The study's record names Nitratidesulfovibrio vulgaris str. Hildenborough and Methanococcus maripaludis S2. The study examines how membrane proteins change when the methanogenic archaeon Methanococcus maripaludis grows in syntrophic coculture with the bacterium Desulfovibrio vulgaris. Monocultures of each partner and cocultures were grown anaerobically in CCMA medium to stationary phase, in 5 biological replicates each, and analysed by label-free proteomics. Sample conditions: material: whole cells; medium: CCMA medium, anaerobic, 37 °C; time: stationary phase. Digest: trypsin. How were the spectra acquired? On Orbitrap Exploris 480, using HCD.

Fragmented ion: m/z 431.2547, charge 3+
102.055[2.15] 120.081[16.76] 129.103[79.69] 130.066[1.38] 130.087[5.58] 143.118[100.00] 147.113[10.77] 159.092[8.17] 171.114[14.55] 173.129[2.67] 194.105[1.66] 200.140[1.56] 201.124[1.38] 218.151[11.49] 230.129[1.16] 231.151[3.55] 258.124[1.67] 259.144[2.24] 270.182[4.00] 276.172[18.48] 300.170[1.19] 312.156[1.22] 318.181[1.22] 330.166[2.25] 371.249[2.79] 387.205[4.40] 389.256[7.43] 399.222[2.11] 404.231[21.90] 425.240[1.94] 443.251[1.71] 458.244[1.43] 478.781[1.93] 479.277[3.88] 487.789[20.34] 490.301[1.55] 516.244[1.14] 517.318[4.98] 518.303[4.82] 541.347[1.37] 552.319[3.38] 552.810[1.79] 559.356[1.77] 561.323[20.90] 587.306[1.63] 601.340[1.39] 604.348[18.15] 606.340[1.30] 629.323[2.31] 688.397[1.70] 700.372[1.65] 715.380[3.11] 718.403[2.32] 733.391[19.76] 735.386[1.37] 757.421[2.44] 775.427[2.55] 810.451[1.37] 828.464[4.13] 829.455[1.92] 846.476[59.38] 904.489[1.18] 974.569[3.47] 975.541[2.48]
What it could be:
1. GLFKLESLWAK	99%
Elemental formula: C63H98N14O15 | Theoretical neutral mass: 1290.7336 Da | Bond coverage: 9 of 10 | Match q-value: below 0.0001 | Protein match: Ribosomal silencing factor RsfS (rsfS, Q72BL7) | Location: 106-116 | Protein's organism: Nitratidesulfovibrio vulgaris | Precursor neutral mass: 1290.742 Da
Interpreted peaks: 147.113 y(1)+; 218.151 y(2)+; 404.231 y(3)+; 517.318 y(4)+; 604.348 y(5)+; 733.391 y(6)+; 846.476 y(7)+; 974.569 y(8)+; 487.789 y(8)++; 561.323 y(9)++; 171.114 b(2)+; 318.181 b(3)+; 559.356 b(5)+; 129.103 y(1)-H2O+; 130.087 y(1)-NH3+; 200.140 y(2)-H2O+; 201.124 y(2)-NH3+; 387.205 y(3)-NH3+; 194.105 y(3)-NH3++; 715.380 y(6)-H2O+; 828.464 y(7)-H2O+; 829.455 y(7)-NH3+; 478.781 y(8)-H2O++; 479.277 y(8)-NH3++; 552.319 y(9)-H2O++; 552.810 y(9)-NH3++; 300.170 b(3)-H2O+; 541.347 b(5)-H2O+; 757.421 b(7)-H2O+; 143.118 a(2)+; 230.129 int(WA-CO); 258.124 int(WA); 276.172 int(FK); 312.156 int(LES-H2O); 330.166 int(LES); 389.256 int(LFK); 443.251 int(LESL); 458.244 int(SLWA); 516.244 int(ESLW); 518.303 int(FKLE); 102.055 Imm-E; 120.081 Imm-F; 159.092 Imm-W